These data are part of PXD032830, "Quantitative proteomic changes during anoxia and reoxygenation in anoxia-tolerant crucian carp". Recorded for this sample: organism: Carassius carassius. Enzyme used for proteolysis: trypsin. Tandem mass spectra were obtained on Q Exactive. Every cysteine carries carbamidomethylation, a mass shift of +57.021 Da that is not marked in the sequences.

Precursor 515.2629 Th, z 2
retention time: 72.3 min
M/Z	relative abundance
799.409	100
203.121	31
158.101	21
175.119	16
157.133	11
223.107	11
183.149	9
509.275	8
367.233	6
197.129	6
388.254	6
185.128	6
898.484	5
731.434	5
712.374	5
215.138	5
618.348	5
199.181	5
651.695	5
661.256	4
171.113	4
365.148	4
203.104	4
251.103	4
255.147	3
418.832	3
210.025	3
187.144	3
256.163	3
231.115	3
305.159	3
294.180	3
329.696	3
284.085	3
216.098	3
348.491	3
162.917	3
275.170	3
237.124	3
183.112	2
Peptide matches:
1. MVSYNIFR (prob. 98%)
Modified residues: none
Elemental formula: C47H72N12O12S
Error: -0.1 ppm
Cleavages seen: 4 of 7
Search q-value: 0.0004
Precursor neutral mass: 1028.511 Da
Fragment assignments: {"175.119": "y1", "203.121": "a2", "223.107": "SY-CO internal", "231.115": "b2", "251.103": "SY internal", "305.159": "y2-NH3", "712.374": "y5", "799.409": "y6", "898.484": "y7"}